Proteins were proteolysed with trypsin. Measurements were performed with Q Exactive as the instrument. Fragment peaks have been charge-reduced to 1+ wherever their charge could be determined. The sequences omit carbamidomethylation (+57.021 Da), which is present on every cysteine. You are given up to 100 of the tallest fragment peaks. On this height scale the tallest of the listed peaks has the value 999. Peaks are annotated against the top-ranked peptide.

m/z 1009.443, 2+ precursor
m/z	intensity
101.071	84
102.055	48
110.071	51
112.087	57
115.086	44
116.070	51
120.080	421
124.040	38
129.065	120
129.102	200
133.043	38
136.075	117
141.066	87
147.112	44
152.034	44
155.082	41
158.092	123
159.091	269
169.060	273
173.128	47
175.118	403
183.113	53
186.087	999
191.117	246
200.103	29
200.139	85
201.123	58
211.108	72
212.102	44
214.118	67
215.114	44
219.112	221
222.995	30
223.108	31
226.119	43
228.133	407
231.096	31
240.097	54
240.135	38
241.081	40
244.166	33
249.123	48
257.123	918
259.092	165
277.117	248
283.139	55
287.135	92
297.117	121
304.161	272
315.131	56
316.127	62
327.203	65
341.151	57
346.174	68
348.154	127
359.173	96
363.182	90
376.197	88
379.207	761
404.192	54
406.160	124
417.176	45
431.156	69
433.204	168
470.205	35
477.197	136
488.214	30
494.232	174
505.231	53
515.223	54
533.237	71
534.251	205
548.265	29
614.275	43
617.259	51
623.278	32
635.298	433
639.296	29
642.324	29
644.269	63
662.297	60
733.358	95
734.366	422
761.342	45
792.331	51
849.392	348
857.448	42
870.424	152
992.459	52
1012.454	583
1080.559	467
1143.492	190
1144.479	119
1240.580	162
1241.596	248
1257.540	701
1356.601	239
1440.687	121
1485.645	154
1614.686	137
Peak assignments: 175.118 y1, 304.161 y2, 433.204 y3, 534.251 y4, 635.298 y5, 734.366 y6, 849.392 y7, 1012.454 y8, 1143.492 y9, 1257.540 y10, 1356.601 y11, 1485.645 y12, 1614.686 y13, 186.087 b2, 257.123 b3, 404.192 b4, 533.237 b5, 761.342 b7, 287.135 y2-NH3, 169.060 b2-NH3, 240.097 b3-NH3, 515.223 b5-H2O, 644.269 b6-H2O, 158.092 a2, 376.197 a4, 173.128 internal VT-CO, 183.113 internal VT-H2O, 191.117 internal AF-CO, 200.103 internal QA, 201.123 internal VT, 214.118 internal VN, 219.112 internal AF, 231.096 internal TE, 241.081 internal EE-H2O, 249.123 internal FE-CO, 259.092 internal EE, 277.117 internal FE, 348.154 internal AFE, 406.160 internal FEE, 477.197 internal AFEE, 505.231 internal FEEV, 101.071 immonium Q, 102.055 immonium E, 112.087 immonium R-NH3, 120.080 immonium F, 136.075 immonium Y
Best hit: GQAFEEVNMYDVTTEER, 99%
Formula: C85H128N22O33S
Calculated mass: 2016.8735 Da
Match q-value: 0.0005